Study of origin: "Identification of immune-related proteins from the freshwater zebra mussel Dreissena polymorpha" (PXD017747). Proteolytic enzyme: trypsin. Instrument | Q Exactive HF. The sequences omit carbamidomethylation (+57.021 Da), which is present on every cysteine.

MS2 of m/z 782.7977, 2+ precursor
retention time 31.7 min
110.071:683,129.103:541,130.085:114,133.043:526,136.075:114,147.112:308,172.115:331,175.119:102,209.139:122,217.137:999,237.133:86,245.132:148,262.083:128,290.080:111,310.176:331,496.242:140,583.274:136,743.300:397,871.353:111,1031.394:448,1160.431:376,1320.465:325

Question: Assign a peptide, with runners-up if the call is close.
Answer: {"MLCECQCSGEYK": "99%"}

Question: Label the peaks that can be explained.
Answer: y1-H2O at 129.103, y1-NH3 at 130.085, Imm-C(cam) at 133.043, Imm-Y at 136.075, y1 at 147.112, a2 at 217.137, b2 at 245.132, internal CE-CO at 262.083, internal CE at 290.080, y2 at 310.176, y4 at 496.242, y5 at 583.274, y6 at 743.300, y7 at 871.353, y8 at 1031.394, y9 at 1160.431, y10 at 1320.465

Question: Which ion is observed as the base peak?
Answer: At m/z 217.137 the ion is a2, which denotes the first 2 residues (ML), charge 1+, minus CO.

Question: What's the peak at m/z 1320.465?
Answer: You are looking at y10 at m/z 1320.465, which corresponds to the last 10 residues (CECQCSGEYK), charge 1+.

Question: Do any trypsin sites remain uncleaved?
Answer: No.